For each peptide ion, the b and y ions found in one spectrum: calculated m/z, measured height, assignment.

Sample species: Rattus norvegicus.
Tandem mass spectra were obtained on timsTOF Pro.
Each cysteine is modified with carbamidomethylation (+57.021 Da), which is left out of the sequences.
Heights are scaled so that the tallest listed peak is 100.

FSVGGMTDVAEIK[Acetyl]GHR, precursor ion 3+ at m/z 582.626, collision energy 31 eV
[
235.108 ... 13 b2
369.199 ... 54 y3
391.198 ... 38 b4
426.738 ... 24 y7^2
448.219 ... 30 b5
539.305 ... 47 y4
584.309 ... 43 y10^2
649.830 ... 45 y11^2
652.389 ... 33 y5
678.340 ... 38 y12^2
706.851 ... 100 y13^2
756.385 ... 38 y14^2
781.432 ... 10 y6
795.334 ... 38 b8
799.901 ... 48 y15^2
852.469 ... 13 y7
951.537 ... 27 y8
965.440 ... 19 b10
1066.564 ... 26 y9
1167.612 ... 14 y10
1355.674 ... 25 y12
]

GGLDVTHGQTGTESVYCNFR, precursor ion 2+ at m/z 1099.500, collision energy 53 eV
[
442.230 ... 80 b5
596.261 ... 73 y4
680.336 ... 67 b7
759.324 ... 14 y5
865.416 ... 100 b9
945.425 ... 89 y7
966.464 ... 88 b10
1023.485 ... 50 b11
1253.576 ... 30 b13
]

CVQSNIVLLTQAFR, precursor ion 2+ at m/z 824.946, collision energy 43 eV
[
322.187 ... 24 y2
388.165 ... 36 b3
475.197 ... 41 b4
521.283 ... 93 y4
589.240 ... 46 b5
622.331 ... 45 y5
702.324 ... 70 b6
735.415 ... 74 y6
801.392 ... 39 b7
848.499 ... 51 y7
914.476 ... 29 b8
947.567 ... 100 y8
1027.560 ... 50 b9
1060.651 ... 46 y9
1128.608 ... 37 b10
1174.694 ... 67 y10
1261.726 ... 34 y11
1389.785 ... 42 y12
]

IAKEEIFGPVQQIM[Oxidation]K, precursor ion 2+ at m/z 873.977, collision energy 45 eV
[
407.232 ... 82 y3
442.266 ... 78 b4
684.393 ... 56 b6
831.461 ... 100 b7
859.471 ... 99 y7
888.483 ... 55 b8
916.492 ... 38 y8
1063.560 ... 46 y9
1212.662 ... 70 b11
]